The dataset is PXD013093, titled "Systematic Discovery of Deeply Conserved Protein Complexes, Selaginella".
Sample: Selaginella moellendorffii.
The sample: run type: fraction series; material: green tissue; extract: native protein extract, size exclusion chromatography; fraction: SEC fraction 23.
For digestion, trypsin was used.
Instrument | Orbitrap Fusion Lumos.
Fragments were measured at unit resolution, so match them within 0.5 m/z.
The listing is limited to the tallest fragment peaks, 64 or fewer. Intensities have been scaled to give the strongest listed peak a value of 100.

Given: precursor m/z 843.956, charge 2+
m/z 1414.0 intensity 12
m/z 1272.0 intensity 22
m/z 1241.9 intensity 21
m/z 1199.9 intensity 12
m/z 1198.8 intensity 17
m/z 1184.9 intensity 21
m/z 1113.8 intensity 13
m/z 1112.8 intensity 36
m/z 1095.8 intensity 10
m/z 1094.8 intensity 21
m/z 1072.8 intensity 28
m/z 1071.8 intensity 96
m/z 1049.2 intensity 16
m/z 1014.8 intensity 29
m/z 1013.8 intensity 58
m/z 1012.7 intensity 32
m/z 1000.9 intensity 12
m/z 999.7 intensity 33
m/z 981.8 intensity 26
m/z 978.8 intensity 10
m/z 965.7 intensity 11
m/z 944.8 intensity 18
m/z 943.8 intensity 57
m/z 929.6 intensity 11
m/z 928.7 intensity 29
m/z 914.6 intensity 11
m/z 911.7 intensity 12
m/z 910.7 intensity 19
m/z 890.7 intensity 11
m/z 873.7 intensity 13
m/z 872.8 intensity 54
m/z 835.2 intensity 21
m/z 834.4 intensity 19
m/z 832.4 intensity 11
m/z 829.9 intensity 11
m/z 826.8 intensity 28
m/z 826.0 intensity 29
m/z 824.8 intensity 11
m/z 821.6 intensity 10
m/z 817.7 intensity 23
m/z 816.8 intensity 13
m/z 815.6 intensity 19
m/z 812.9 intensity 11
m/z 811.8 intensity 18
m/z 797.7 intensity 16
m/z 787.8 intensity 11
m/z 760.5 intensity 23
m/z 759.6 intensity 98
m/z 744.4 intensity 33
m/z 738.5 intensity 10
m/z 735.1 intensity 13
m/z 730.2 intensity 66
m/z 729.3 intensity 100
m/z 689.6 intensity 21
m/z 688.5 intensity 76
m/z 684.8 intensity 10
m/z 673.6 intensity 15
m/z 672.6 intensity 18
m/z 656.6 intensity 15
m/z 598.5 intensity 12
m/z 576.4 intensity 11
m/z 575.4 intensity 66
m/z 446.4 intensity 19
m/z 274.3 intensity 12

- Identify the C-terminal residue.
  Arginine, i.e. R.

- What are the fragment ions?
  274.3,y2
446.4,y4
575.4,y5
688.5,y6
759.6,y7
872.8,y8
943.8,y9
1071.8,y10
1184.9,y11
1272.0,y12
787.8,y15++
815.6,b8
928.7,b9
999.7,b10
1112.8,b11
1241.9,b12
1414.0,b14
598.5,b6-H2O
910.7,b9-H2O
981.8,b10-H2O
1094.8,b11-H2O
744.4,y14++ or b7
835.2,prec-H2O++
576.4,y5 isotope
689.6,y6 isotope
760.5,y7 isotope
816.8,b8 isotope
873.7,y8 isotope
929.6,b9 isotope
944.8,y9 isotope
1000.9,b10 isotope
1072.8,y10 isotope
1113.8,b11 isotope

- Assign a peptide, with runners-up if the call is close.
  - LSSQSIQALAIEGDVR [0.99]